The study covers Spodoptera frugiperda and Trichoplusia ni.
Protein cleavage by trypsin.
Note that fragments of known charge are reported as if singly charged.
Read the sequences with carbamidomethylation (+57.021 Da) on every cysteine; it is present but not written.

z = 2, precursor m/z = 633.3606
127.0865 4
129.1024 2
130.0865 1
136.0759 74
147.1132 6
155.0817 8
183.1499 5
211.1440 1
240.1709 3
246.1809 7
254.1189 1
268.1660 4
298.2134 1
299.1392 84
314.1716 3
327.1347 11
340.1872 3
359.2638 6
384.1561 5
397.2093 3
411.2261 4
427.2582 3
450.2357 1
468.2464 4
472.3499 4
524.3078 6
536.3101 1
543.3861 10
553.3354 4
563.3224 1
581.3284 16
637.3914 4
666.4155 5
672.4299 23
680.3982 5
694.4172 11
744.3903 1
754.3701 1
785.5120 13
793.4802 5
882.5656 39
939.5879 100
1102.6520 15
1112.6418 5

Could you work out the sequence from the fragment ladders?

With a charge of 2+, the precursor at m/z 633.3606 amounts to 1264.707 Da as a neutral molecule.

Starting from water plus a proton (19.018), the y series reads from the C-terminus:
y1 147.1132: +128.0954 = K
y2 246.1809: +99.0677 = V
y3 359.2638: +113.0829 = L/I
y4 472.3499: +113.0861 = L/I
y5 543.3861: +71.0362 = A
y6 672.4299: +129.0438 = E
y7 785.5120: +113.0821 = L/I
y8 882.5656: +97.0536 = P
y9 939.5879: +57.0223 = G
y10 1102.6520: +163.0641 = Y
Gap between the last y ion and the whole peptide (MH+): 163.06 = Y

b-ion series, N-terminus onward, starting at 1.007 (a proton):
b2 327.1347: +326.1274 = perhaps Y + Y
b3 384.1561: +57.0214 = G

Peptide match YYGPIEALIVK; calc. mass 1264.707 Da. Telling L from I takes more than these masses.

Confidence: 99%
Peak assignments:
| m/z | ion |
|---|---|
| 127.0865 | GP-CO internal |
| 129.1024 | y1-H2O |
| 130.0865 | y1-NH3 |
| 136.0759 | imm. Y |
| 147.1132 | y1 |
| 155.0817 | GP internal |
| 183.1499 | PI-CO internal |
| 211.1440 | PI internal |
| 246.1809 | y2 |
| 268.1660 | GPI internal |
| 298.2134 | ALI internal |
| 299.1392 | a2 |
| 314.1716 | IEA internal |
| 327.1347 | b2 |
| 340.1872 | PIE internal |
| 359.2638 | y3 |
| 384.1561 | b3 |
| 397.2093 | GPIE internal |
| 411.2261 | PIEA internal |
| 427.2582 | IEAL internal |
| 472.3499 | y4 |
| 524.3078 | PIEAL internal |
| 543.3861 | y5 |
| 637.3914 | PIEALI internal |
| 672.4299 | y6 |
| 785.5120 | y7 |
| 882.5656 | y8 |
| 939.5879 | y9 |
| 1102.6520 | y10 |